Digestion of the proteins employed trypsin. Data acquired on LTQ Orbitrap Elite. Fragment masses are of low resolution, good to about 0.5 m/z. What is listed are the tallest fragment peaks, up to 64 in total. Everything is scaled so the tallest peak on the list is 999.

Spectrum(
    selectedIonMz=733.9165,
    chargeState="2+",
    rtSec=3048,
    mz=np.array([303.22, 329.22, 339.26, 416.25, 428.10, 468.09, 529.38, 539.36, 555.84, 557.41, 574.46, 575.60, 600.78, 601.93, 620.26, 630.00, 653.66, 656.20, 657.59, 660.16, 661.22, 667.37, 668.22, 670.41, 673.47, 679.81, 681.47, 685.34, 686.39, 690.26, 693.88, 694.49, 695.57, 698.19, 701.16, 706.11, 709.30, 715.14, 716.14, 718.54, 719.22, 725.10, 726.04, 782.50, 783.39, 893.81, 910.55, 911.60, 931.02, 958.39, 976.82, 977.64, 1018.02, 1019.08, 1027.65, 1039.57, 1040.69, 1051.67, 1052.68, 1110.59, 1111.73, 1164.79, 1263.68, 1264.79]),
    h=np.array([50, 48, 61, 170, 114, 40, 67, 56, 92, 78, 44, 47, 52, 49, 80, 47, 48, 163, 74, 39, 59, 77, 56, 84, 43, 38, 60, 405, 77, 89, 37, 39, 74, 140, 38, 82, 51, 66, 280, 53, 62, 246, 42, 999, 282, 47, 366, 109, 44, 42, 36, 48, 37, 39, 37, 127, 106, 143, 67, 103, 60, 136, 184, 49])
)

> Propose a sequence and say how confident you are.
GVAEAEQPGLVIVGK (secure)

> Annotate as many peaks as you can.
y8 (782.50) | b7 or y7 (685.34) | y9 (910.55) | y8 M+1 (783.39) | prec-H2O 2+ (725.10) | b13 (1263.68) | y4 (416.25) | y13 2+ (656.20) | b11 (1051.67) | b12 (1164.79) | y10 (1039.57) | b5 (428.10) | y9 M+1 (911.60) | y10 M+1 (1040.69) | y11 (1110.59) | y11 2+ (555.84) | b11 M+1 (1052.68) | b4-H2O (339.26) | y11 M+1 (1111.73) | b6-H2O (539.36) | y3 (303.22) | b13 M+1 (1264.79) | a4 (329.22)

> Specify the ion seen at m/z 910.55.
Peak m/z 910.55 -> y9: the last 9 residues (QPGLVIVGK), charge 1+.

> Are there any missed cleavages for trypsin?
No missed sites.